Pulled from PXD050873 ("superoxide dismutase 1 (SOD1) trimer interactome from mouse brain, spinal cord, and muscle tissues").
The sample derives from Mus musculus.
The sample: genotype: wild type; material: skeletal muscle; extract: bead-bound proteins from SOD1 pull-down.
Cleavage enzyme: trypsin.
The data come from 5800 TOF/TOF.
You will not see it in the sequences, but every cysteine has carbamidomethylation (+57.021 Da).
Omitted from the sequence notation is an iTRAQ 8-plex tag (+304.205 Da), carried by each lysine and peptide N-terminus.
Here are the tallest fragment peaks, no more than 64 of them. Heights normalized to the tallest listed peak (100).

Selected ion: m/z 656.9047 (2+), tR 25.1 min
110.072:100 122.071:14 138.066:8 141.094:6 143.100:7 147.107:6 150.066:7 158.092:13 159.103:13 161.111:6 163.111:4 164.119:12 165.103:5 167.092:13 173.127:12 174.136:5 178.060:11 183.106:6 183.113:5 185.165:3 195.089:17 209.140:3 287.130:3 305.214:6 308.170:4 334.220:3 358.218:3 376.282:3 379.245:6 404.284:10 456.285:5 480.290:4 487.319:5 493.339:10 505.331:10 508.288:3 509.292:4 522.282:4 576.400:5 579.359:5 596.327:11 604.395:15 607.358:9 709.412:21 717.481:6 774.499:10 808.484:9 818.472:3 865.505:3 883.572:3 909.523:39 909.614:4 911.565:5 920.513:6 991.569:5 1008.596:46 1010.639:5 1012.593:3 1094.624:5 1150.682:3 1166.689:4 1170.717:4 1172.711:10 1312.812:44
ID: VTVLGHVQR, 0.99
Monoisotopic mass: 1311.7930 Da | Matched intensity: 56% | Cleavages seen: 7 of 8 | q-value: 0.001 | Order not fixed by the main ion series: Q8-R9
Peak assignments: 110.072 -> immonium H | 1312.812 -> precursor+ | 909.523 -> y8+ | 709.412 -> y6+ | 195.089 -> internal GH | 604.395 -> b3+ | 158.092 -> y1-NH3+ | 167.092 -> internal GH-CO | 596.327 -> y5+ | 774.499 -> b5+ | 505.331 -> b2+ | 404.284 -> b1+ | 808.484 -> y7+ | 305.214 -> whole tag | 717.481 -> b4+ | 576.400 -> a3+ | 1010.639 -> b7+ | 487.319 -> b2-H2O+ | 456.285 -> b6++ | 911.565 -> b6+ | 522.282 -> y4-NH3+ | 308.170 -> internal LGH | 376.282 -> a1+ | 883.572 -> a6+